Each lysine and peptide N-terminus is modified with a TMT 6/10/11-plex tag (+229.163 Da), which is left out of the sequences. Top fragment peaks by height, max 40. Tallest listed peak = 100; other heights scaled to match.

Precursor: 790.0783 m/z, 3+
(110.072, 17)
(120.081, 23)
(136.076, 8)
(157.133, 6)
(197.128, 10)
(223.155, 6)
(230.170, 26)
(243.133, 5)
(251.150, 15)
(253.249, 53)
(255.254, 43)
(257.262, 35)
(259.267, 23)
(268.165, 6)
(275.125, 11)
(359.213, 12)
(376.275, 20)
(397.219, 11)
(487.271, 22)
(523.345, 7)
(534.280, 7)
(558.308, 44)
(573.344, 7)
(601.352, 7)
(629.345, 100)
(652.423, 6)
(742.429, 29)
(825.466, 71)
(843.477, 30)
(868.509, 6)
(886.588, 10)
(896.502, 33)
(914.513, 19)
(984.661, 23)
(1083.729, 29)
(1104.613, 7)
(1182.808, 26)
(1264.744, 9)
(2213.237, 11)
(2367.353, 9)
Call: GAEAALTAIEMASLFEHHLQ (90%)
Mods: only the fixed ones; Chemical formula: C102[13C]4H167N26[15N]O32S; Theoretical neutral mass: 2367.2096 Da; Precursor mass error: +1.5 ppm; Share of listed intensity explained: 57%; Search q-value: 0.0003; Species: Pisum sativum; Residues whose order the peaks leave open: G1-E3, I9-E16, H18-Q20
Explained peaks:
397.219: y3
534.280: y4
487.271: b3
558.308: b4
629.345: b5
742.429: b6
843.477: b7
914.513: b8
243.133: y2-NH3
825.466: b7-H2O
896.502: b8-H2O
601.352: a5
223.155: internal HL-CO
251.150: internal HL
275.125: internal HH
110.072: immonium H
120.081: immonium F
230.170: whole tag
Probable second peptide in the scan: EITLGFVDLLRDDYIK (3+, m/z 790.12): y1 376.275, b3 573.344, y3 652.423, b8 1104.613, y8 1264.744

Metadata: Taxonomy: Lathyrus oleraceus subsp. oleraceus. The sample: material: seed protein isolate. Cleaved with trypsin. The instrument used was Q Exactive.